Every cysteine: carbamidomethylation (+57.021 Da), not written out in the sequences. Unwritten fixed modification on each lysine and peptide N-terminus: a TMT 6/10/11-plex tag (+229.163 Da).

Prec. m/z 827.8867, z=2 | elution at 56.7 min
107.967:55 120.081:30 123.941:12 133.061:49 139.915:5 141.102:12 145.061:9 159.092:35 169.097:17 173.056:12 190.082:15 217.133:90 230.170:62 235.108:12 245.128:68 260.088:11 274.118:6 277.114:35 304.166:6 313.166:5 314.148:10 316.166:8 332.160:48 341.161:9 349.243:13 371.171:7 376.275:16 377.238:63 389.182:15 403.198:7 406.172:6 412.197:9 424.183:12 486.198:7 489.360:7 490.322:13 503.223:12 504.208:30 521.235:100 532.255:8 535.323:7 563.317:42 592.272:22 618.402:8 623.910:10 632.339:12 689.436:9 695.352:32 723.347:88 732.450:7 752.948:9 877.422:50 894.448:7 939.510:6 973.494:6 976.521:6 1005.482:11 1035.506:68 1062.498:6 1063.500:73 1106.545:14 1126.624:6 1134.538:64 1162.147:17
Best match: FWCPGWAPFSGN
How sure: almost certain
Other candidates: n/a
Monoisotopic mass: 1653.7601 Da
Matched intensity: 82%
Cleavages seen: 10 of 11
Observed mass: 1653.759 Da
Order not fixed by the main ion series: P4-G5
Peak assignments:
* 120.08 = immonium F
* 133.06 = y1
* 141.10 = int AP-CO
* 145.06 = int SG
* 159.09 = immonium W
* 169.10 = int AP
* 173.06 = y2-NH3
* 190.08 = y2
* 217.13 = int PF-CO
* 230.17 = whole tag
* 235.11 = int FS
* 245.13 = int PF
* 260.09 = y3-NH3
* 277.11 = y3
* 314.15 = int PFS-H2O
* 316.17 = int APF
* 332.16 = int PFS
* 341.16 = int PGW
* 349.24 = a1
* 377.24 = b1
* 389.18 = int PFSG
* 403.20 = int APFS
* 406.17 = y4-H2O
* 412.20 = int PGWA
* 424.18 = y4
* 503.22 = y5-H2O
* 504.21 = y5-NH3
* 521.24 = y5
* 535.32 = a2
* 563.32 = b2
* 592.27 = y6
* 695.35 = a3
* 723.35 = b3
* 877.42 = b5
* 1035.51 = a6
* 1063.50 = b6
* 1106.55 = a7
* 1134.54 = b7

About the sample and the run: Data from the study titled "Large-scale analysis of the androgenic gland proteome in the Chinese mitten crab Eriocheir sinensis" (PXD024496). organism=Eriocheir sinensis. Sample conditions: material: androgenic gland. The proteins were cleaved with trypsin. Precursors were fragmented using HCD; instrument: Q Exactive HF.